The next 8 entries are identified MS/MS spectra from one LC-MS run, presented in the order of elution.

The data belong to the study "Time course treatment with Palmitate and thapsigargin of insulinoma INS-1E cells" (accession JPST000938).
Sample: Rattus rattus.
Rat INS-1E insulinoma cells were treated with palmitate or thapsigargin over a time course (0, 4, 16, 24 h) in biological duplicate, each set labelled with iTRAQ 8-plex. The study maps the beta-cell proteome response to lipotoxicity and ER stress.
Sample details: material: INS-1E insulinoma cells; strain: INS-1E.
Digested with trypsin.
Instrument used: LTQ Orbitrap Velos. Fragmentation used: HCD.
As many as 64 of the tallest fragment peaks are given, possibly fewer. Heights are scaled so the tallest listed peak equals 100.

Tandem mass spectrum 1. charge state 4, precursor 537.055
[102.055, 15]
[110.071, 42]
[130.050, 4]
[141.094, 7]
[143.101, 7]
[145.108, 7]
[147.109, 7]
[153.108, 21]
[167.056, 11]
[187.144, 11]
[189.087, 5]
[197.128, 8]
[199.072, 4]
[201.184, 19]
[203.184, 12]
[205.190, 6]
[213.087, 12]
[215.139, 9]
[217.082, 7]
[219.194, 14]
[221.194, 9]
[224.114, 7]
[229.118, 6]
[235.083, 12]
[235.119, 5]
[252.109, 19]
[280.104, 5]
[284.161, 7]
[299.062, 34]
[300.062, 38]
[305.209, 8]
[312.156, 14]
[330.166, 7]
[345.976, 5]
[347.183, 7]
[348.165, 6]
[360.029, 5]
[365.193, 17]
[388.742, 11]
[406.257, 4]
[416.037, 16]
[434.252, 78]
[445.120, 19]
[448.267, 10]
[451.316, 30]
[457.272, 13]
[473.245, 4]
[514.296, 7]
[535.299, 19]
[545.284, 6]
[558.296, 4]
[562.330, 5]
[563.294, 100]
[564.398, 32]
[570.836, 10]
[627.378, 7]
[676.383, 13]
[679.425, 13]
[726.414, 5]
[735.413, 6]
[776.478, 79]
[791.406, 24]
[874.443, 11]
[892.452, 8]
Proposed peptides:
1) [iTRAQ8plex]-EELDTLLNHPDIK[iTRAQ8plex] (99%)
Fragment assignments: immonium E (102.055), immonium H (110.071), internal TL-CO (187.144), internal DT-CO (189.087), internal TL-H2O (197.128), internal DT-H2O (199.072), internal PD (213.087), internal TL (215.139), internal DT (217.082), internal NH-CO (224.114), internal LD (229.118), internal HP (235.119), internal NH (252.109), intact tag (305.209), internal LDT-H2O (312.156), internal LDT (330.166), internal LNH (365.193), y4++ (388.742), a1 (406.257), b1 (434.252), y5-H2O++ (448.267), y1 (451.316), y5++ (457.272), y6++ (514.296), a2 (535.299), b2-H2O (545.284), b2 (563.294), y2 (564.398), y7++ (570.836), y8++ (627.378), b3 (676.383), y3 (679.425), y10-H2O++ (726.414), y10++ (735.413), y4 (776.478), b4 (791.406), b5-H2O (874.443), b5 (892.452)

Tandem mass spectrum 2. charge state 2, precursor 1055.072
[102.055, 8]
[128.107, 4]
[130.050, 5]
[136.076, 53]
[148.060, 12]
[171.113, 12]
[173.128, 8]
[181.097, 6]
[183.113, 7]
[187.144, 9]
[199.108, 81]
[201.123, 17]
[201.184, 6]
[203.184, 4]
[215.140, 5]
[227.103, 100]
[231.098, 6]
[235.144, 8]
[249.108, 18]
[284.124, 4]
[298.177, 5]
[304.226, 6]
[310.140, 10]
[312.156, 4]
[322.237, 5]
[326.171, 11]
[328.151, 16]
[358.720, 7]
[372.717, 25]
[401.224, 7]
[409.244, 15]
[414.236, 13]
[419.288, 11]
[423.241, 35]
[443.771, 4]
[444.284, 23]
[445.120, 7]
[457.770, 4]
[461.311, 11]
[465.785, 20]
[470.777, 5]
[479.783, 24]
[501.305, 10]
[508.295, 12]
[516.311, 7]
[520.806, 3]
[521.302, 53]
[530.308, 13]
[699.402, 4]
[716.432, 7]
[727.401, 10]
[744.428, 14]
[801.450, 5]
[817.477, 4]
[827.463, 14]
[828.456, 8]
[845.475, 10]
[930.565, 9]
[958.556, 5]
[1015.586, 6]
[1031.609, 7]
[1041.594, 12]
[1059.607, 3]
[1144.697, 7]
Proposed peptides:
1) [iTRAQ8plex]-RGPETLTLYVTPEVTE (90%)
Fragment assignments: immonium E (102.055), y1-H2O (130.050), immonium Y (136.076), y1 (148.060), y2-H2O (231.098), y2 (249.108), internal GPE (284.124), internal VTP (298.177), internal PET-H2O (310.140), internal PEV (326.171), internal PET (328.151), b1 (461.311), b2-NH3 (501.305), a4 (716.432), b4-NH3 (727.401), b4 (744.428), a5 (817.477), b5-H2O (827.463), b5-NH3 (828.456), b5 (845.475), a6 (930.565), b6 (958.556), a7 (1031.609), b7-H2O (1041.594), b7 (1059.607)

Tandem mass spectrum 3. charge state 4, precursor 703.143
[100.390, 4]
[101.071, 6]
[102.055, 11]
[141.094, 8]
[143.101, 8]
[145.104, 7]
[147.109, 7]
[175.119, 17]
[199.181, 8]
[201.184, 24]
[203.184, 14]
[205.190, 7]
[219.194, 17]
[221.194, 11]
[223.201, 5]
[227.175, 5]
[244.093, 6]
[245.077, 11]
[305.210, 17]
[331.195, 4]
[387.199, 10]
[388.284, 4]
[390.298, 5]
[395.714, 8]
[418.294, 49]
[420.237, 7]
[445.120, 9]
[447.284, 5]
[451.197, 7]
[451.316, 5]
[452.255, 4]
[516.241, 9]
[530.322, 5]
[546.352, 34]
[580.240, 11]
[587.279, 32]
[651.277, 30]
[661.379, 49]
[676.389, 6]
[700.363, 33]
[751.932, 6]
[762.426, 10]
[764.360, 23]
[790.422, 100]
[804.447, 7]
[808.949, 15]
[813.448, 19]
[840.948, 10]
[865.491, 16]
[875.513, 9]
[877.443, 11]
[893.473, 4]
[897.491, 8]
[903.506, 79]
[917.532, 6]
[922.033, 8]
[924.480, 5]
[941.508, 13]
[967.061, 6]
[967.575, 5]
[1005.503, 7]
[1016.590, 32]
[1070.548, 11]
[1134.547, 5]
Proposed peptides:
1) [iTRAQ8plex]-LQDELLLNK[iTRAQ8plex]EQLLAEM[Oxidation]ER (99%)
Fragment assignments: immonium Q (101.071), immonium E (102.055), y1 (175.119), internal LL-CO (199.181), internal LL (227.175), internal QD (244.093), internal DE (245.077), intact tag (305.210), y3-CH4SO (387.199), a1 (390.298), b1 (418.294), y3 (451.197), y4-CH4SO (516.241), b2 (546.352), y4 (580.240), y5-CH4SO (587.279), y5 (651.277), b3 (661.379), internal NK[iTRAQ8plex]E (676.389), y6-CH4SO (700.363), a4 (762.426), y6 (764.360), b4 (790.422), internal NK[iTRAQ8plex]EQ (804.447), y11-CH4SO++ (808.949), y7-CH4SO (813.448), y11++ (840.948), y12-CH4SO++ (865.491), a5 (875.513), y7 (877.443), y12++ (897.491), b5 (903.506), y8-CH4SO (941.508), b11++ (967.061), b11++ 13C (967.575), y8 (1005.503), b6 (1016.590), y9-CH4SO (1070.548), y9 (1134.547)

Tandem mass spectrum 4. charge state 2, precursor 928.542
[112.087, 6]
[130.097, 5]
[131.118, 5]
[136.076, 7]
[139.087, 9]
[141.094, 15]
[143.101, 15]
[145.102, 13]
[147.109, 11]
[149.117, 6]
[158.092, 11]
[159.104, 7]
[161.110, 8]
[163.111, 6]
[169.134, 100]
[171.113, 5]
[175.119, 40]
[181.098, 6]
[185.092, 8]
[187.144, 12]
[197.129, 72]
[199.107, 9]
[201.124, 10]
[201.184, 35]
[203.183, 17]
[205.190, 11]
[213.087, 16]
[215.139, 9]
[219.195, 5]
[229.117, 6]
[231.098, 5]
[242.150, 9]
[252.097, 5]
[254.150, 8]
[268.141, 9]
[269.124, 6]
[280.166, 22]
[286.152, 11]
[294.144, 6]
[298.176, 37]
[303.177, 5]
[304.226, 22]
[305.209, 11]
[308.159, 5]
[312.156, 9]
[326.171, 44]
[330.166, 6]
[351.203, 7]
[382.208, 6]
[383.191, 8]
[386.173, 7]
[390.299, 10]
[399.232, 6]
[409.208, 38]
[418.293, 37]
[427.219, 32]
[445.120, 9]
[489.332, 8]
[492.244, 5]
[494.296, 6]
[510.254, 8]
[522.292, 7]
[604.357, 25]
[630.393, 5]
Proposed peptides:
1) [iTRAQ8plex]-LADPVTPVETILQR (90%)
Fragment assignments: immonium R-NH3 (112.087), y1-NH3 (158.092), y1 (175.119), y2-NH3 (286.152), y2 (303.177), intact tag (305.209), a1 (390.299), y3-NH3 (399.232), b1 (418.293), b2 (489.332), b3 (604.357), y5 (630.393)

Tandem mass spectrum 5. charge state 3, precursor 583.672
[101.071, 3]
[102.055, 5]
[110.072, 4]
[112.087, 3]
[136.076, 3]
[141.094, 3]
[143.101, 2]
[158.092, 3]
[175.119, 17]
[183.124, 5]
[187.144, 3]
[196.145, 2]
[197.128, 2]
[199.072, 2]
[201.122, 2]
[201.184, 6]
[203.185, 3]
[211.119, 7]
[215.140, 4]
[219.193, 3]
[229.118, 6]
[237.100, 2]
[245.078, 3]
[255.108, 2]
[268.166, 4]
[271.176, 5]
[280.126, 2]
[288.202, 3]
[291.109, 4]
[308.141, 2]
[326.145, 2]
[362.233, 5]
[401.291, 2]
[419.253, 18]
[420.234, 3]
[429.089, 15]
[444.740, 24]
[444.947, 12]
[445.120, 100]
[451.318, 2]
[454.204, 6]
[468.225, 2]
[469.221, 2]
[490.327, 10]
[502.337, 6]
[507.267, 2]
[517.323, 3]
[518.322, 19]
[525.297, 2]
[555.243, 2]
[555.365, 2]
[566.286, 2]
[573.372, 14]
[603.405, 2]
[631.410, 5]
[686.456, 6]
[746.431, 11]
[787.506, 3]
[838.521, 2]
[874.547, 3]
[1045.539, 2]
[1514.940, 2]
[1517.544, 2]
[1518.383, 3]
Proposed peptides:
1) [iTRAQ8plex]-GGVLDESTIATILR (99%)
Fragment assignments: immonium E (102.055), immonium R-NH3 (112.087), y1-NH3 (158.092), y1 (175.119), y2-NH3 (271.176), y2 (288.202), b1 (362.233), y3 (401.291), b2 (419.253), a3 (490.327), y4 (502.337), b3 (518.322), y5-H2O (555.365), y5 (573.372), a4 (603.405), b4 (631.410), y6 (686.456), b5 (746.431), y7 (787.506), y8 (874.547), b8-H2O (1045.539)

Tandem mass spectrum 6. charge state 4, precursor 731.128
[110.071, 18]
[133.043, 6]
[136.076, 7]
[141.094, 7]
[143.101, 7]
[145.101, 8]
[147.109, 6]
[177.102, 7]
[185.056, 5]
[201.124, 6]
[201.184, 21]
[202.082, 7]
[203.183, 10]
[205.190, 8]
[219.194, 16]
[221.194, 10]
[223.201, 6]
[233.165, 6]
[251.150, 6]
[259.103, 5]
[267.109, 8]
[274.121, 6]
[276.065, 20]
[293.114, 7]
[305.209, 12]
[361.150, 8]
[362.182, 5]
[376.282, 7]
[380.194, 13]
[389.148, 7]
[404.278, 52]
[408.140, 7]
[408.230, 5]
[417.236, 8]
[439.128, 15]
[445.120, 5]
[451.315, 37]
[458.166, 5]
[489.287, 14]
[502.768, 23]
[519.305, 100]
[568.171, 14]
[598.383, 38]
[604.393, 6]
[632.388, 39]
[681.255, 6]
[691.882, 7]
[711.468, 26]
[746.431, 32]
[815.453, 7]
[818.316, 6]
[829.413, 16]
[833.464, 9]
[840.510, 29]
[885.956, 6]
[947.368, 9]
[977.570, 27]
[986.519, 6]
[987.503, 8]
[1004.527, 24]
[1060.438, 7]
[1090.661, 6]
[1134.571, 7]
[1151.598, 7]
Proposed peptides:
1) [iTRAQ8plex]-VDLNSNGFIC[Carbamidomethyl]DYELHELFK[iTRAQ8plex] (99%)
Fragment assignments: immonium H (110.071), immonium C(cam) (133.043), immonium Y (136.076), internal NS (202.082), internal LH (251.150), internal SNG (259.103), internal HE (267.109), internal IC[Carbamidomethyl] (274.121), internal C[Carbamidomethyl]D (276.065), internal YE (293.114), intact tag (305.209), internal ELH-H2O (362.182), a1 (376.282), internal ELH (380.194), internal IC[Carbamidomethyl]D (389.148), b1 (404.278), internal DYE (408.140), internal C[Carbamidomethyl]DY (439.128), y1 (451.315), y5++ (489.287), b2 (519.305), internal C[Carbamidomethyl]DYE (568.171), y2 (598.383), a3 (604.393), b3 (632.388), y8++ (691.882), y3 (711.468), b4 (746.431), b5-H2O (815.453), y10++ (829.413), b5 (833.464), y4 (840.510), y11++ (885.956), y5 (977.570), b7-H2O (986.519), b7-NH3 (987.503), b7 (1004.527), y6 (1090.661), b8-NH3 (1134.571), b8 (1151.598)

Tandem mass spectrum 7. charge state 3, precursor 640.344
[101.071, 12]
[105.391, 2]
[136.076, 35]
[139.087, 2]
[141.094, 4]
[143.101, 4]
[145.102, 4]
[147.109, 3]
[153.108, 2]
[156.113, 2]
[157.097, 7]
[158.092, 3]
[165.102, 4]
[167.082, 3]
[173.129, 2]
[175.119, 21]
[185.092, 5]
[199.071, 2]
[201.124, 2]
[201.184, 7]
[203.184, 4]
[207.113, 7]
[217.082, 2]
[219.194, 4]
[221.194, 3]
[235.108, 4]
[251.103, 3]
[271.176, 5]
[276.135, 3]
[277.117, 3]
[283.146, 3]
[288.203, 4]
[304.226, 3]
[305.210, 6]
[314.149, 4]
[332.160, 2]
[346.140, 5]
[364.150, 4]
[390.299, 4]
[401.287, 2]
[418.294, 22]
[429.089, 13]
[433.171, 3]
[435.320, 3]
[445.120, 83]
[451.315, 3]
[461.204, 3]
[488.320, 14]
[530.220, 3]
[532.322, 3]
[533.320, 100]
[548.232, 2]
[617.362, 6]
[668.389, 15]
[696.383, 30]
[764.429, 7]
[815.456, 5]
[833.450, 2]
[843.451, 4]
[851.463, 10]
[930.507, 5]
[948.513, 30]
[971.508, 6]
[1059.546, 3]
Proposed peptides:
1) [iTRAQ8plex]-LDYFQPSFESLIR (99%)
Fragment assignments: immonium Q (101.071), immonium Y (136.076), internal PS-CO (157.097), y1-NH3 (158.092), internal PS-H2O (167.082), internal SL-CO (173.129), y1 (175.119), internal PS (185.092), internal ES-H2O (199.071), internal SL (201.124), internal SF-CO (207.113), internal ES (217.082), internal SF (235.108), y2-NH3 (271.176), internal FQ (276.135), internal FE (277.117), y2 (288.203), intact tag (305.210), internal PSF-H2O (314.149), internal PSF (332.160), internal SFE-H2O (346.140), internal SFE (364.150), a1 (390.299), y3 (401.287), b1 (418.294), internal PSFE (461.204), y4 (488.320), b2 (533.320), internal PSFES (548.232), y5 (617.362), a3 (668.389), b3 (696.383), y6 (764.429), a4 (815.456), y7-H2O (833.450), b4 (843.451), y7 (851.463), y8-H2O (930.507), y8 (948.513), b5 (971.508), y9-NH3 (1059.546)

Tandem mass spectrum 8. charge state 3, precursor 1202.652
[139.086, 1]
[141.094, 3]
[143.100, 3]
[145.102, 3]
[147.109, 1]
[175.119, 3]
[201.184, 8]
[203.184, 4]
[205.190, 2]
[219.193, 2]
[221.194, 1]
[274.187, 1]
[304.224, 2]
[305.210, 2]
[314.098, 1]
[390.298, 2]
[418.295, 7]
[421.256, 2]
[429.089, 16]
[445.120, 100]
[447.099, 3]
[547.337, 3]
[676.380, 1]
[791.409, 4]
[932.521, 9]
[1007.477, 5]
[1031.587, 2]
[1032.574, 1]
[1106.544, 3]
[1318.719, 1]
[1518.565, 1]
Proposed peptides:
1) [iTRAQ8plex]-IEEDSEVLM[Oxidation]M[Oxidation]IK[iTRAQ8plex]TQSSLVPALTEFVR (90%)
Fragment assignments: y1 (175.119), y2 (274.187), intact tag (305.210), a1 (390.298), b1 (418.295), y3 (421.256), b2 (547.337), b3 (676.380), b4 (791.409), y8 (932.521), b6 (1007.477), y9 (1031.587), y9 13C (1032.574), b7 (1106.544), y12 (1318.719)